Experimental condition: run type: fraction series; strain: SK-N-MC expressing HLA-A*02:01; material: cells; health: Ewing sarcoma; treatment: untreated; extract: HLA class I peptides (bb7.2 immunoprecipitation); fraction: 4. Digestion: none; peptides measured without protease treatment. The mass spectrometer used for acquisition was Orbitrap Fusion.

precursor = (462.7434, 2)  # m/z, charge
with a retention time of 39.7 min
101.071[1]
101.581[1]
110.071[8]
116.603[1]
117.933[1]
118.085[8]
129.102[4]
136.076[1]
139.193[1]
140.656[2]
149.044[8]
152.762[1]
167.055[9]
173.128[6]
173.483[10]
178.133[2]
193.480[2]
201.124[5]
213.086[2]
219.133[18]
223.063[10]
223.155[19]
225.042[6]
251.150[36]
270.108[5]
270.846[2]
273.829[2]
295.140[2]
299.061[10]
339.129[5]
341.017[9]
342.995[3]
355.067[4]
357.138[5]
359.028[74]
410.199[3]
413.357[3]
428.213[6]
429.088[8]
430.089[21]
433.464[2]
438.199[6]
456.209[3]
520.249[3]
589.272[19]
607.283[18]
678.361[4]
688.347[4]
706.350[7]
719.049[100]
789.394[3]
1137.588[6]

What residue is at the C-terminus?
Valine [V].

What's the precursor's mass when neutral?
That works out to 923.472 Da: (m/z − 1.00728) × 2.

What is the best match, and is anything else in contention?
HLPDGSVTV
Certainty: 99%

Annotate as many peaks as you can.
251.15 b2+ | 223.16 a2+ | 589.27 b6-H2O+ | 219.13 y2+ | 607.28 b6+ | 118.09 y1+ | 110.07 imm H | 706.35 b7+ | 270.11 internal-PDG | 357.14 internal-PDGS | 201.12 y2-H2O+ | 520.25 b5+ | 456.21 internal-PDGSV | 295.14 b6-H2O++

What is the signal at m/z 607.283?
The peak at m/z 607.283 belongs to b6+, i.e. the first 6 residues (HLPDGS), charge 1+.